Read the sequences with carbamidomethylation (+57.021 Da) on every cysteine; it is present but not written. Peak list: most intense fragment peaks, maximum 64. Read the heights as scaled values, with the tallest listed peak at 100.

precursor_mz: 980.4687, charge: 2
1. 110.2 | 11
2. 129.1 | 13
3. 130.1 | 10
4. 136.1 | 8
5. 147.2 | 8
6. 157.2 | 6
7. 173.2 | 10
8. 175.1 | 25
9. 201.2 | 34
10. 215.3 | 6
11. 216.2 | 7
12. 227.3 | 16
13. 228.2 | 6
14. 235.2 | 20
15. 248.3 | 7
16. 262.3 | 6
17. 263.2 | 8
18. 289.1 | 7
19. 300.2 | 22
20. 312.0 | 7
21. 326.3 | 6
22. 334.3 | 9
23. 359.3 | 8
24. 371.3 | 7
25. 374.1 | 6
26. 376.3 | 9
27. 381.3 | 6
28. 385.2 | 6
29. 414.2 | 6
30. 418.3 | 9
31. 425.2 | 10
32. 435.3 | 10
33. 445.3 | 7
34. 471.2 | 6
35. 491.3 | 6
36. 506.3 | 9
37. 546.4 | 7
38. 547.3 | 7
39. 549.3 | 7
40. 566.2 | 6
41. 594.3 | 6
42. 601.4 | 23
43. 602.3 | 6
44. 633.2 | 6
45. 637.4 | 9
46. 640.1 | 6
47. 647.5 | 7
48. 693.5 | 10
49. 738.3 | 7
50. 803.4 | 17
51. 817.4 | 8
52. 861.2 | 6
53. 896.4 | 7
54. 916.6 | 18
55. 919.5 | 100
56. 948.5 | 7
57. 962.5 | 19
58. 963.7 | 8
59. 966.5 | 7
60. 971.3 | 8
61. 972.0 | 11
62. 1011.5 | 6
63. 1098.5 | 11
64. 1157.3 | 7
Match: AEVYALNTSDGTTAW[+3.9949]QTK
P(correct): 90%
Close rivals: n/a
Chemical formula: C84H130N22O32
Mass error: +0.4 ppm
Share of listed intensity explained: 29%
Bonds covered: 12 of 17
Precursor neutral mass: 1958.923 Da
Residues whose order the peaks leave open: A1-E2, Y4-L6, N7-T8, G11-T12
Fragment assignments: 129.1 is y_1-H2O, 136.1 is imm Y, 147.2 is y_1, 173.2 is a_2, 201.2 is b_2, 248.3 is y_2, 300.2 is b_3, 359.3 is y_3-NH3, 376.3 is y_3, 435.3 is a_4, 445.3 is b_4-H2O, 506.3 is a_5 or y_9++, 549.3 is y_4-NH3, 566.2 is y_4, 637.4 is y_5, 647.5 is b_6, 738.3 is y_6, 896.4 is y_8, 1011.5 is y_9, 1098.5 is y_10

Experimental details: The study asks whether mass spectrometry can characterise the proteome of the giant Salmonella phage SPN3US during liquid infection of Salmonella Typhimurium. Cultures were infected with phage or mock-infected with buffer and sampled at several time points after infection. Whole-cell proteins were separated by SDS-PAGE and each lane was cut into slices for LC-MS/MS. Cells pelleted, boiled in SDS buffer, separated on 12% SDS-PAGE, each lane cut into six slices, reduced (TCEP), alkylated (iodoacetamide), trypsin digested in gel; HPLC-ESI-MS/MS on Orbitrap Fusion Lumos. Sample details: organism: Salmonella enterica serovar Typhimurium; material: cells; medium: M9CA medium with glucose. Peptides were produced with trypsin as the protease. The peptides were measured on Orbitrap Fusion Lumos. MS2 resolution: low (0.5 m/z tolerance).